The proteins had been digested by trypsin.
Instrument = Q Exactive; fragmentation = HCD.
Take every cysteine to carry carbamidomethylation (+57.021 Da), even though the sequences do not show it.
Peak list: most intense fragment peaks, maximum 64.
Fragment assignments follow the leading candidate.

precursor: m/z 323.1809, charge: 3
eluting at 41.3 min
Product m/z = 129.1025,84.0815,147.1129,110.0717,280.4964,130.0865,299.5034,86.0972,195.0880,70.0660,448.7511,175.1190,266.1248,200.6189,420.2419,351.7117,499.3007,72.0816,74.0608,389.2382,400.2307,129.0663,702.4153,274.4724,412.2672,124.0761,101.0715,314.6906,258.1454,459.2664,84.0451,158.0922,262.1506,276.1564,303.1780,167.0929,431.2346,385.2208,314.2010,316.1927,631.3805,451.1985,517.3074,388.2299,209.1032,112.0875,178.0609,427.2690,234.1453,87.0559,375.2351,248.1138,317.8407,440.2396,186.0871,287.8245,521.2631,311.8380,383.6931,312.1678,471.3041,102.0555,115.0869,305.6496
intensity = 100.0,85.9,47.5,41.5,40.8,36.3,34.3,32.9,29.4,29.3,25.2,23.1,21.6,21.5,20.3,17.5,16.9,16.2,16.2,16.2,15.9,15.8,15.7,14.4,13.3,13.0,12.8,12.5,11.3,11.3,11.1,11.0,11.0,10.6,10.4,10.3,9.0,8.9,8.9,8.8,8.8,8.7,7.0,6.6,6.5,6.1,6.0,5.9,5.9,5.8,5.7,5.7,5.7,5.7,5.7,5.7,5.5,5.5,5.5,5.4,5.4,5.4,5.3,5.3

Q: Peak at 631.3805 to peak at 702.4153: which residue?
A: Difference 71.0348, in line with alanine (A) (residue mass 71.0371).

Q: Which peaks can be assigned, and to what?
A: 74.0608 -> y1^2+, 84.0451 -> E-18 immonium, 84.0815 -> K-17 immonium, 86.0972 -> L/I immonium, 101.0715 -> a2, 102.0555 -> E immonium, 110.0717 -> H immonium, 129.0663 -> b2, 129.1025 -> y1-18, 130.0865 -> y1-17, 147.1129 -> y1, 186.0871 -> internal-AGG, 248.1138 -> b3-18, 258.1454 -> y2-18, 266.1248 -> b3, 276.1564 -> y2, 280.4964 -> y8^3+, 299.5034 -> y9^3+, 316.1927 -> y6^2+, 351.7117 -> y7^2+, 389.2382 -> y3, 420.2419 -> y8^2+, 440.2396 -> y9-17^2+, 448.7511 -> y9^2+, 451.1985 -> b6, 631.3805 -> y6, 702.4153 -> y7

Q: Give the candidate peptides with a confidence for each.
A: AGHAGGKLEK
ID confidence: 99%